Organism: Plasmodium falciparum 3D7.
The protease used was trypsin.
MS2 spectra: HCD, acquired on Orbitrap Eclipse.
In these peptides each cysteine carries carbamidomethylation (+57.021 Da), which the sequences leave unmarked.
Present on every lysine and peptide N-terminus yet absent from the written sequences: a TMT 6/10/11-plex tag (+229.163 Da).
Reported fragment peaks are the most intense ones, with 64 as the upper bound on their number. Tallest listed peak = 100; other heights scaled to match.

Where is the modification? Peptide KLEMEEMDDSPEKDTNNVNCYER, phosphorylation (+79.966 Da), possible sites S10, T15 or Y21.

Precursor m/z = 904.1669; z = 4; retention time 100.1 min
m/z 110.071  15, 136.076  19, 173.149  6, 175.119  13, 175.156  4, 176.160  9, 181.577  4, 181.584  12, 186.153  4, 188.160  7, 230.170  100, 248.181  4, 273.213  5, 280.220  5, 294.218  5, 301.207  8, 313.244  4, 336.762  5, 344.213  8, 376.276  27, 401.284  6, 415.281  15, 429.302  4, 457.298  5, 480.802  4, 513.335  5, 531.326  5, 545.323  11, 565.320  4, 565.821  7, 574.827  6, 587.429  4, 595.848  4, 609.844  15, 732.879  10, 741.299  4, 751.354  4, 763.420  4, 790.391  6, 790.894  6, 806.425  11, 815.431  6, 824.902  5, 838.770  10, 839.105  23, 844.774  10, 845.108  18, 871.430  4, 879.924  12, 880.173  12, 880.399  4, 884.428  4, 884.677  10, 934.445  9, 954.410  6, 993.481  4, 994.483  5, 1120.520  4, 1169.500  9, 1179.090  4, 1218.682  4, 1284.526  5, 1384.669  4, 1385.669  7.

Take y13 2+ at 934.445, y9 at 1169.500 and y10 at 1284.526: this evidence fits S10 and not T15. S10, not Y21, is consistent with y13 2+ at 934.445, y7 at 954.410 and y9 at 1169.500. The peptide is KLEMEEMDDS(ph)PEKDTNNVNCYER; the site is S10.

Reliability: firm
Peak annotations:
ion	m/z
Imm-Y	136.076
y1	175.119
tag ion	230.170
b1 2+	294.218
b3 2+	415.281
b4 2+	480.802
b5 2+	545.323
b1	587.429
b6 2+	609.844
b8 2+	732.879
y5	741.299
S(ph)PEK internal	751.354
b9 2+	790.391
b9 2+ M+1	790.894
b10-H3PO4 2+	824.902
y13 2+	934.445
y7	954.410
y9	1169.500
b6	1218.682
y10	1284.526